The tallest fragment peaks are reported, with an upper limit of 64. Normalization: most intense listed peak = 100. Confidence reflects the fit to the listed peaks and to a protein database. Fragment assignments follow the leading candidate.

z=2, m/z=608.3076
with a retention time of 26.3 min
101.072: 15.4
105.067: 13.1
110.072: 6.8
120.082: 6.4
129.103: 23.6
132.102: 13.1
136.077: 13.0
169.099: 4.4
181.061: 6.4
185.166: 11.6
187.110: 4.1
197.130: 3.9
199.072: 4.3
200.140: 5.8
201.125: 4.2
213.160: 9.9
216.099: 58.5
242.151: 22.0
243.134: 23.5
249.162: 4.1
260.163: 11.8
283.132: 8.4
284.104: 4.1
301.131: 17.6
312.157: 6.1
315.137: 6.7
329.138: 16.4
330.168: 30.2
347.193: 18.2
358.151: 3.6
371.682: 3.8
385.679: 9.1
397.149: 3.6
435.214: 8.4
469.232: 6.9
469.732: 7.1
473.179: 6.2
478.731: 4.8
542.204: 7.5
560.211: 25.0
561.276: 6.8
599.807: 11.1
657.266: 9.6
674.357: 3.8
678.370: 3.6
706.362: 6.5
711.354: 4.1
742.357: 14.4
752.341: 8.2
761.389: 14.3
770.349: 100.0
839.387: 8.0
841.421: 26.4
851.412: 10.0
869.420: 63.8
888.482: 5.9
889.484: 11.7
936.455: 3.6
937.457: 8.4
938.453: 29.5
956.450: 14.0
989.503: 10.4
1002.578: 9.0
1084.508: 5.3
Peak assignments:
y1+ +L: 132.102
y2+ +Q: 260.163
y3+ +S: 347.193
b2+ +YH: 301.131
b3+ +G: 358.151
b4+ +D: 473.179
b5+ +S: 560.211
b6+ +P: 657.266
b6++: 329.138
b7+ +L: 770.349
b7++: 385.679
b8+ +V: 869.420
b8++: 435.214
b9+ +S: 956.450
b9++: 478.731
b10+ +Q: 1084.508
y2-H2O+: 242.151
y2-NH3+: 243.134
y3-NH3+: 330.168
b5-H2O+: 542.204
b7-H2O+: 752.341
b8-H2O+: 851.412
a7+: 742.357
a8+: 841.421
int VS-H2O: 169.099
int LV-CO: 185.166
int VS: 187.110
int LV: 213.160
int SQ: 216.099
int HGDS: 397.149
immonium Q: 101.072
immonium H: 110.072
immonium Y: 136.077
Putative IDs: {"YHGDSPLVSQL": "99%"}
Elemental formula: C54H82N14O18 | Precursor error: +6.2 ppm | Share of listed intensity explained: 70% | Bond coverage: 9 of 10 | From protein: Tryptophan synthase beta chain (trpB, A0A1M6HEH4) | Neutral mass: 1214.601 Da | Termini: one end was not made by the enzyme | Stretches of unproven order: Y1-H2

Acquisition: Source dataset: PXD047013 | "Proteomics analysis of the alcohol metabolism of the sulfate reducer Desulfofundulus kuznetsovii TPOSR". In terms of species, the sample is from Desulfofundulus sp. TPOSR. Experimental condition: strain: TPOSR (DSM 110707); genome: GCF_011393055.1; material: cells; treatment: methanol (20 mM) as electron donor; time: mid-exponential phase. Proteins were cut into peptides with trypsin. The measurements used Orbitrap Exploris 480 as the mass spectrometer and HCD for fragmentation.